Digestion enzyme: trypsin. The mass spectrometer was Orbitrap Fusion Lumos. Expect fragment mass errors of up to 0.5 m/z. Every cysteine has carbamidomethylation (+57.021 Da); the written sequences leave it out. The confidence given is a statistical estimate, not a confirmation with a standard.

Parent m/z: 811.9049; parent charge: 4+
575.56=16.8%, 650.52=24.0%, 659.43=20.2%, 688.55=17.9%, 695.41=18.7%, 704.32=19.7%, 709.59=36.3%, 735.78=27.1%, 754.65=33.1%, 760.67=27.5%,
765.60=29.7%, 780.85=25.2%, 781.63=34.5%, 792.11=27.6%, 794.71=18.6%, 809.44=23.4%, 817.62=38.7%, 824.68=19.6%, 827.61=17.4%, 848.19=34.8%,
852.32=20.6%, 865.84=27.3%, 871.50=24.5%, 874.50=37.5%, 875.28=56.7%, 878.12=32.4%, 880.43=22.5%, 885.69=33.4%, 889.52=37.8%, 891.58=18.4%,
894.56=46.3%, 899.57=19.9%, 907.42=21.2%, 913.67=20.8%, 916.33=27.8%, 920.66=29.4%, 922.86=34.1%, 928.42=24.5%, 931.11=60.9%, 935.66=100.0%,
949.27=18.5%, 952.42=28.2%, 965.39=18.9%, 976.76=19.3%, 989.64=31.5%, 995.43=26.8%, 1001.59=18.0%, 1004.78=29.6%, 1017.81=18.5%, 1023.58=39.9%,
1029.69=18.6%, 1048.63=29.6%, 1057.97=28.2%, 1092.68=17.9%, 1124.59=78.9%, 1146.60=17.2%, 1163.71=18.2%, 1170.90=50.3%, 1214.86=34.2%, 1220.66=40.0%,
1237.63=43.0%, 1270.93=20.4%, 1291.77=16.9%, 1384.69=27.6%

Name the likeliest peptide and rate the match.
SVQNHNNKAVNEALNNLFITEEDYQALR 99%

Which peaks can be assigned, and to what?
650.52 -> y(5), 760.67 -> b(14)++, 765.60 -> y(6), 817.62 -> b(15)++, 874.50 -> b(16)++, 894.56 -> y(7), 931.11 -> b(17)++, 1004.78 -> b(18)++, 1023.58 -> y(8), 1092.68 -> b(10), 1124.59 -> y(9), 1237.63 -> y(10), 1384.69 -> y(11)

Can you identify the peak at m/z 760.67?
For m/z 760.67, the assignment is b(14)++: the first 14 residues (SVQNHNNKAVNEAL), charge 2+.

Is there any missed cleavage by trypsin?
The chain stayed uncut after K8, which makes 1.

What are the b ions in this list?
b10, b14, b15, b16, b17 and b18.

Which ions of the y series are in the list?
y5, y6, y7, y8, y9, y10 and y11.